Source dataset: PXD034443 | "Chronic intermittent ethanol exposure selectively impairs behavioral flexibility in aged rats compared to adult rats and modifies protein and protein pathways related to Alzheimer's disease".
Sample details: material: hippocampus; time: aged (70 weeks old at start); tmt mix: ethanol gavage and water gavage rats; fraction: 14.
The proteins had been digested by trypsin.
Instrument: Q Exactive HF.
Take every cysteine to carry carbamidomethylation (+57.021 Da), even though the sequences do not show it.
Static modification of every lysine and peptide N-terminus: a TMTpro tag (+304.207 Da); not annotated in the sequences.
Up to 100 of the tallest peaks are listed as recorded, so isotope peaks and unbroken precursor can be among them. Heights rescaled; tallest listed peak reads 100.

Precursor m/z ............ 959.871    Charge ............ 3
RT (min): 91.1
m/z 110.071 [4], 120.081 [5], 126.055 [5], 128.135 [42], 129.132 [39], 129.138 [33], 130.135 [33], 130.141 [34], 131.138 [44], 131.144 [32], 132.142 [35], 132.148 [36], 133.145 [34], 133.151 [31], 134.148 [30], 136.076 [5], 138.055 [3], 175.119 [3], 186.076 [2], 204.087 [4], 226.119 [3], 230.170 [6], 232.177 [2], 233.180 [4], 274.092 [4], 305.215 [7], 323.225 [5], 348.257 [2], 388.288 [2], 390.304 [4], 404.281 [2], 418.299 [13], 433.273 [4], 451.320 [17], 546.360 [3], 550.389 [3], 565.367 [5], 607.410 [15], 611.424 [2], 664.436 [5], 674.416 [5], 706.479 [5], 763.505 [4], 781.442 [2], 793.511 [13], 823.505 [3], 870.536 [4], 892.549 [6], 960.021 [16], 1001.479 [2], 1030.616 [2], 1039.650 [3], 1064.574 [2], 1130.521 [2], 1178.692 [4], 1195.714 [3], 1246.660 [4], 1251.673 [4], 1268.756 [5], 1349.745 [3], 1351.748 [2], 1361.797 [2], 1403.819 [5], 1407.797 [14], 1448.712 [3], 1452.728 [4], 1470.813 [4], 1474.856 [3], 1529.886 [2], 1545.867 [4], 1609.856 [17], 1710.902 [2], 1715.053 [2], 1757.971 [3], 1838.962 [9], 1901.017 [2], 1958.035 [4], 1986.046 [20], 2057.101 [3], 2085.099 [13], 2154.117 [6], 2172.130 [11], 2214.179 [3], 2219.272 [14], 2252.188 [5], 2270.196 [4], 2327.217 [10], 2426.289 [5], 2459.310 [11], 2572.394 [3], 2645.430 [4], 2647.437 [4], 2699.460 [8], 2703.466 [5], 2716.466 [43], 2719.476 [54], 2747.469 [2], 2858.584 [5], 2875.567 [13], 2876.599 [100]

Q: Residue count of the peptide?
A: 20 amino acid residues.

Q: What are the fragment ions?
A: 120.081 [imm(F)], 128.135 [reporter], 129.132 [reporter], 129.138 [reporter], 130.135 [reporter], 130.141 [reporter], 131.138 [reporter], 131.144 [reporter], 132.142 [reporter], 132.148 [reporter], 133.145 [reporter], 133.151 [reporter], 134.148 [reporter], 305.215 [intact tag], 390.304 [a1], 418.299 [b1], 451.320 [y1], 550.389 [y2], 565.367 [b2], 607.410 [y3], 664.436 [b3], 706.479 [y4], 763.505 [b4], 793.511 [y5], 892.549 [b5], 1039.650 [y7], 1178.692 [b7-NH3], 1195.714 [b7], 1268.756 [y9], 1407.797 [b9], 1470.813 [y11], 1609.856 [b11], 1710.902 [b12], 1838.962 [b13], 1958.035 [a14], 1986.046 [b14], 2057.101 [a15], 2085.099 [b15], 2154.117 [b16-H2O], 2172.130 [b16], 2214.179 [y17]

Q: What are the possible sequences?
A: IFVVEFRPDSDTQFVSVGVK (near certain)